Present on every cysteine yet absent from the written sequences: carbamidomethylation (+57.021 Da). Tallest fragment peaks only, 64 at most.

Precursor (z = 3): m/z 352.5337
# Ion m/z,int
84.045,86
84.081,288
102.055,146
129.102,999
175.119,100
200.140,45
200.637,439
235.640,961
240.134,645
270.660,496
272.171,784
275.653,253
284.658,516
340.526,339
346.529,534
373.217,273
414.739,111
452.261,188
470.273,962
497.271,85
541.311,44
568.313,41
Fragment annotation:
470.273: y4
235.640: y4²⁺
272.171: y2
240.134: b2-H2O
346.529: precursor-H2O³⁺
284.658: b5-H2O²⁺
84.081: imm(K-NH3)
373.217: y3
452.261: y4-H2O
102.055: a1
175.119: y1
84.045: imm(E-H2O)
497.271: b4-H2O
200.140: KA internal
541.311: y5
568.313: b5-H2O
Peptide call: EKEKAPTPR
Assignment confidence: confident, 99%
Mods: none
Bond coverage: 5 of 8
Source protein: Translation initiation factor IF-2 (infB, Q88DV7)
Order not fixed by the main ion series: E1-K4

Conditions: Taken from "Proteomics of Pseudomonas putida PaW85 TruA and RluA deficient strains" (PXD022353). The material is from Pseudomonas putida KT2440. Sample conditions: strain: PaW85 (KT2440 isogenic); material: whole cells; genotype: truA deletion; medium: M9 glucose + casamino acids; time: mid-log phase. Enzymatic digestion was performed using trypsin. Run on LTQ Orbitrap XL.